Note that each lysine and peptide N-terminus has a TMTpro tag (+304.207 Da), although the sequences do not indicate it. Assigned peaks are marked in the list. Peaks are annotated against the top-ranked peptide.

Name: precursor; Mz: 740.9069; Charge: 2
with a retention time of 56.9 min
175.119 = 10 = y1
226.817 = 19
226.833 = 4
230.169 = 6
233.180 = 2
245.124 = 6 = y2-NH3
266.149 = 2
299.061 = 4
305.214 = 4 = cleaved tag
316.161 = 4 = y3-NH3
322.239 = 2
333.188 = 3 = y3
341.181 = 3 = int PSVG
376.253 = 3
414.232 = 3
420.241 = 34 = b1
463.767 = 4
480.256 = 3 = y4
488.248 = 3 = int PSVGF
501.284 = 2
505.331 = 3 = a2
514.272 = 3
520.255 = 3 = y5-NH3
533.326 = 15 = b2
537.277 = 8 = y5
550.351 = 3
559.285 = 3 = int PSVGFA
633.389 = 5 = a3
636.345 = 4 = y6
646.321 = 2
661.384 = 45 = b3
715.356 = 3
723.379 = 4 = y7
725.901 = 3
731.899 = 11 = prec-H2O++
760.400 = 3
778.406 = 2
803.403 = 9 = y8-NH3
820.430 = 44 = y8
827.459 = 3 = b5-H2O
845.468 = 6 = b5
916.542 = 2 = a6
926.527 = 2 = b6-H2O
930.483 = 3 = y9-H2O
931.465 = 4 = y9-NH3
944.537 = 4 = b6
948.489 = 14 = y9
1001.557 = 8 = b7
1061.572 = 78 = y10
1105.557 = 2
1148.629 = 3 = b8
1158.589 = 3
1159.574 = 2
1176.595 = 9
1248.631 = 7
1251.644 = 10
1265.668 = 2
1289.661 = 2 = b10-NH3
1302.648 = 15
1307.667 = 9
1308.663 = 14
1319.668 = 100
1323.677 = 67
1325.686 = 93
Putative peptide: DIQPSVGFASR, 0.99
PTMs: only the fixed ones; Formula: C59[13C]7H106N16[15N]2O20; Calculated monoisotopic mass: 1479.8006 Da; Precursor mass error: -0.9 ppm; Explained intensity: 47%; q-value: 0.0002; Observed mass: 1479.799 Da; Residues whose order the peaks leave open: A9-S10

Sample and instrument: Proteins were digested with trypsin. The spectra were recorded on Orbitrap Fusion Lumos.